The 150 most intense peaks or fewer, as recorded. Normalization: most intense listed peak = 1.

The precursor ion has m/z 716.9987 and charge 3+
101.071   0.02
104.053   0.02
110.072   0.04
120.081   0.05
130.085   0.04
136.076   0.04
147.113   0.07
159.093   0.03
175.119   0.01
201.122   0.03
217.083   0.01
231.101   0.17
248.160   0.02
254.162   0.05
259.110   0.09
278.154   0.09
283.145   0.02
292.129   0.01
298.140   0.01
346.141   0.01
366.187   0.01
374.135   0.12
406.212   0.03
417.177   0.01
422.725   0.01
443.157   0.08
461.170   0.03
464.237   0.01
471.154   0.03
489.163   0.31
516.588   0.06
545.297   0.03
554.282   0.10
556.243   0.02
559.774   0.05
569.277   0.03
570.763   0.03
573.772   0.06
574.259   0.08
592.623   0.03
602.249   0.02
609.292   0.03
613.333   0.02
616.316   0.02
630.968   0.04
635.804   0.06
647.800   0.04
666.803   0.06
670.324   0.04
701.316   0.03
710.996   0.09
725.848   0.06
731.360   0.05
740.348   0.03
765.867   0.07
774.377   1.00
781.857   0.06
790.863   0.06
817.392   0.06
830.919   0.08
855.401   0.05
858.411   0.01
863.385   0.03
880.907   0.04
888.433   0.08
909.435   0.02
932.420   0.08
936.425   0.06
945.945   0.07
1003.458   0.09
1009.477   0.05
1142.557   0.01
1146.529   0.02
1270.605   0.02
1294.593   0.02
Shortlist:
  [Gln->pyro-Glu]-QFDDIPRPGHADFTYQMK | 0.99
PTMs: cyclisation to pyroglutamate on the N-terminus
Formula: C97H137N25O29S
Theoretical neutral mass: 2147.9735 Da
Share of listed intensity explained: 77%
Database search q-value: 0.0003
Neutral mass: 2147.974 Da
Order not shown by the fragments: Q1-F2, P8-G9
What each peak is: 147.113: y1, 278.154: y2, 406.212: y3, 569.277: y4, 670.324: y5, 817.392: y6, 932.420: y7, 1003.458: y8, 570.763: y9^2, 1294.593: y11, 647.800: y11^2, 725.848: y12^2, 774.377: y13^2, 830.919: y14^2, 888.433: y15^2, 592.623: y15^3, 945.945: y16^2, 630.968: y16^3, 259.110: b2, 374.135: b3, 489.163: b4, 602.249: b5, 855.401: b7, 1009.477: b9, 1146.529: b10, 573.772: b10^2, 609.292: b11^2, 666.803: b12^2, 790.863: b14^2, 936.425: b16^2, 130.085: y1-NH3, 765.867: y13-NH3^2, 471.154: b4-H2O, 781.857: b14-H2O^2, 863.385: b15-H2O^2, 346.141: a3, 461.170: a4, 710.996: prec-H2O^3, 254.162: internal-PR, 292.129: internal-YQ, 545.297: internal-PRPGH, 101.071: Q immonium, 104.053: M immonium, 110.072: H immonium, 120.081: F immonium, 136.076: Y immonium

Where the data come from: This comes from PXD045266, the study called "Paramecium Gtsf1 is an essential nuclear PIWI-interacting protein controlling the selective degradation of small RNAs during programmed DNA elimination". Origin (species): Paramecium triaurelia. Protease: trypsin. The data come from LTQ Orbitrap Elite.